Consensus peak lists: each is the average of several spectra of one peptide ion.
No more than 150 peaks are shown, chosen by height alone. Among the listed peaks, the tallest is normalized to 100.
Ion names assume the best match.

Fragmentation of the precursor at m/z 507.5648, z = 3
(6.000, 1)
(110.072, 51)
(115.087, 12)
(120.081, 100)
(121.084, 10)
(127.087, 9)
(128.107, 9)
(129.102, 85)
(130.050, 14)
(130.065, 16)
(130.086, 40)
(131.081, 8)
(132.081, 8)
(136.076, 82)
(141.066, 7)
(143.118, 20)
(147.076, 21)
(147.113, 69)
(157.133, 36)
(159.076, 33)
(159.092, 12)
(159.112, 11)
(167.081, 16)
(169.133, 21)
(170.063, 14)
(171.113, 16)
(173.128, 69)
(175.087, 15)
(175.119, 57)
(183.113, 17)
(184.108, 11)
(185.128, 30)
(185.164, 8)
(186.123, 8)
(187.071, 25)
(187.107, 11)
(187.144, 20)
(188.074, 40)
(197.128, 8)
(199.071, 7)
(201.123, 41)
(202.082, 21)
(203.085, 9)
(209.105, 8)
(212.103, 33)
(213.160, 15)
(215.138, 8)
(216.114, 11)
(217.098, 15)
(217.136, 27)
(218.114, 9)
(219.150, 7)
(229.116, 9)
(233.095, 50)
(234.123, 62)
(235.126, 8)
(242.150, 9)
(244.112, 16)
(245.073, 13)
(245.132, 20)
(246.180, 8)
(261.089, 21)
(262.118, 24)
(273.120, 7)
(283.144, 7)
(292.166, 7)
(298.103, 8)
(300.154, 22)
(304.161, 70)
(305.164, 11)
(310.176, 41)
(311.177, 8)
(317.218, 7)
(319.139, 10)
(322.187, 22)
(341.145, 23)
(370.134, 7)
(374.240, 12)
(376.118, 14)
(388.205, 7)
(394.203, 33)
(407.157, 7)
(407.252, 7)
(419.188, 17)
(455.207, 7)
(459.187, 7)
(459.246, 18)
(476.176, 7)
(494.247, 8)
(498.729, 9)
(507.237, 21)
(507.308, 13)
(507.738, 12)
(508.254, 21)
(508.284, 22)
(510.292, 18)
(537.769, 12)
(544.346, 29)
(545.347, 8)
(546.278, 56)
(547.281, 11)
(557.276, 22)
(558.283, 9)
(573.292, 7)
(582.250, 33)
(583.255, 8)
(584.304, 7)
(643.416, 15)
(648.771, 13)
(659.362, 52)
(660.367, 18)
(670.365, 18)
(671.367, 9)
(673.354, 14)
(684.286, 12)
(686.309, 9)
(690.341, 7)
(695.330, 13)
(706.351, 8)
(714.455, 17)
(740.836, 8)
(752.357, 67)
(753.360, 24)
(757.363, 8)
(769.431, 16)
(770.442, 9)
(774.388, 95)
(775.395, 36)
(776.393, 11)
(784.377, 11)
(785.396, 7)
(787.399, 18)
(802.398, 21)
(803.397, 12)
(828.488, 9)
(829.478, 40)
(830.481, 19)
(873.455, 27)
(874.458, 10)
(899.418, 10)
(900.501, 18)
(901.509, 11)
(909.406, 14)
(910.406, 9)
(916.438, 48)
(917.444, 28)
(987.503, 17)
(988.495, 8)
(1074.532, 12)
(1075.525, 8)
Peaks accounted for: 110.072 -> imm. H, 120.081 -> imm. F, 121.084 -> imm. F+i, 175.119 -> y1, 233.095 -> a2, 261.089 -> b2, 273.120 -> int. ASN, 322.187 -> y2, 376.118 -> b3, 459.246 -> y3, 537.769 -> y9(2+), 546.278 -> y4, 547.281 -> y4+i, 573.292 -> y10(2+), 659.362 -> y5, 660.367 -> y5+i, 695.330 -> y12(2+), 757.363 -> y6-NH3, 774.388 -> y6, 775.395 -> y6+i, 776.393 -> y6+2i, 873.455 -> y7, 874.458 -> y7+i, 987.503 -> y8, 988.495 -> y8+i, 1074.532 -> y9, 1075.525 -> y9+i
Plausible peptides:
#1 MEDASNVDLSHFR	99%
PTMs: none | Formula: C63H97N19O23S | Calculated monoisotopic mass: 1519.6725 Da | Bond coverage: 12 of 12 | Protein: Aminopeptidase N (pepN, P04825) | Protein positions: 425-437 | Protein's organism: Escherichia coli

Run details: The analysed material came from Escherichia coli. The technique used to fragment the peptides was HCD.